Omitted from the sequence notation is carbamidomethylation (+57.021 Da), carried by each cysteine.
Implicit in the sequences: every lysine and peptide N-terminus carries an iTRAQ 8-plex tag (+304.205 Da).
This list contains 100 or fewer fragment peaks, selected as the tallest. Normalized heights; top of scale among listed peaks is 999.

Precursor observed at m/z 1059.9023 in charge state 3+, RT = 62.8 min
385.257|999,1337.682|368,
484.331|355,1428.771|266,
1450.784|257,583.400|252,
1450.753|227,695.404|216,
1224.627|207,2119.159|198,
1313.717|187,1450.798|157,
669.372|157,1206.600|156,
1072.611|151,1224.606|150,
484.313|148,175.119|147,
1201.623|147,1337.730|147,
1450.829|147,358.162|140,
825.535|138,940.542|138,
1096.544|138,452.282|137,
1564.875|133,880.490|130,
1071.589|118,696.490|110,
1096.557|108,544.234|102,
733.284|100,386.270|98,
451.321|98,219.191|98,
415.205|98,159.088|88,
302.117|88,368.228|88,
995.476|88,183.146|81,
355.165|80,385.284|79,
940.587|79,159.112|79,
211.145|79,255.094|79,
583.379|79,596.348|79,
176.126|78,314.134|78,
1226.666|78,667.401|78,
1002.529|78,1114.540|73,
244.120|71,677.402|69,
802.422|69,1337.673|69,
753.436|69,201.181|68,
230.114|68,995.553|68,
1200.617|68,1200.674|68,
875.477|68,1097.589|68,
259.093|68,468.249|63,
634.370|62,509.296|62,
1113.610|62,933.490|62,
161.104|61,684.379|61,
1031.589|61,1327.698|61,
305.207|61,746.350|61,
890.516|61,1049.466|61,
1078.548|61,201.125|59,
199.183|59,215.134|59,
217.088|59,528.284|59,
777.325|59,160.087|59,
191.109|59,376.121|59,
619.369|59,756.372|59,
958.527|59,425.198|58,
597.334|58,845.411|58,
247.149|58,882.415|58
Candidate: FGSVGQDTQLLLWDLEMDEIVVPLR
Est. probability: 99%
Alternatives: none in contention
Mods: only the fixed ones
Elemental formula: C137[13C]7H229N34[15N]O43S
Theoretical neutral mass: 3176.6734 Da
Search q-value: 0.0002
Residues the ladder does not order: S3-V4, G5-Q6, D7-T8, L12-D14, P23-L24
Interpreted peaks:
y1	175.119
y3	385.257
y4	484.331
y5	583.400
y6	696.490
y7	825.535
y8	940.542
y9	1071.589
y10	1200.617
y11	1313.717
b1	452.282
b2	509.296
b4	695.404
b6	880.490
b8	1096.557
b9	1224.606
b10	1337.682
b11	1450.784
y3-NH3	368.228
b4-H2O	677.402
b8-H2O	1078.548
b9-H2O	1206.600
DLE internal	358.162
EMD internal	376.121
LLWD internal	528.284

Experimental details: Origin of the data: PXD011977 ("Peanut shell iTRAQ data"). The sample was taken from Arachis hypogaea. Recorded for this sample: run type: fraction series; material: shell; extract: high-pH reversed-phase peptide fraction; itraq channels: mixed treatment conditions. Digestion enzyme: trypsin. Instrument = TripleTOF 5600.